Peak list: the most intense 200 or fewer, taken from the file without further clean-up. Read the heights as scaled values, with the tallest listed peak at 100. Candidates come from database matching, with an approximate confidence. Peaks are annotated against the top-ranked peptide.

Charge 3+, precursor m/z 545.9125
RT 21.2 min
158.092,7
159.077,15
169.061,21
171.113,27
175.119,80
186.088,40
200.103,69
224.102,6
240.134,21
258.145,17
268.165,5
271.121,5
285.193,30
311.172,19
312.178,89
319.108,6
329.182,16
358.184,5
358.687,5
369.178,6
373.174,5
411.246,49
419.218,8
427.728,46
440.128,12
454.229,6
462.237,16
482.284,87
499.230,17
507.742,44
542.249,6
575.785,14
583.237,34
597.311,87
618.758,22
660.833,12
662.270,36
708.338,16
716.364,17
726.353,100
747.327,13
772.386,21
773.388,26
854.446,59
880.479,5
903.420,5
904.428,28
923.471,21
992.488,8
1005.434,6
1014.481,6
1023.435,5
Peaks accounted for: 158.09 -> y1-NH3, 159.08 -> int SA, 171.11 -> int GL, 175.12 -> y1, 200.10 -> b3, 240.13 -> int KE-H2O, 258.15 -> int KE, 312.18 -> y2, 329.18 -> int AGLS, 373.17 -> int KED, 411.25 -> y3, 419.22 -> y7-NH3++, 427.73 -> y7++, 440.13 -> int C[Trioxidation]C[Carbamidomethyl]K, 482.28 -> y4, 499.23 -> y8-NH3++, 507.74 -> y8++, 583.24 -> y9++, 597.31 -> y5, 618.76 -> y10++, 662.27 -> y11++, 708.34 -> y6-H2O, 726.35 -> y6, 747.33 -> y13++, 854.45 -> y7, 1014.48 -> y8
First choice: AAGLSAC[Trioxidation]C[Carbamidomethyl]KEDAVHR
ID confidence: 90%
PTMs: trioxidation on C7 and carbamidomethylation on C8 | Precursor mass error: +1.0 ppm | Explained intensity: 74% | Cleavages seen: 13 of 14 | Neutral mass: 1634.716 Da | Stretches of unproven order: none

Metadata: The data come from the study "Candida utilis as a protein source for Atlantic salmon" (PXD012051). Biological source: Salmo salar. Sample details: material: blood plasma. The digestion used trypsin. Spectra from Q Exactive.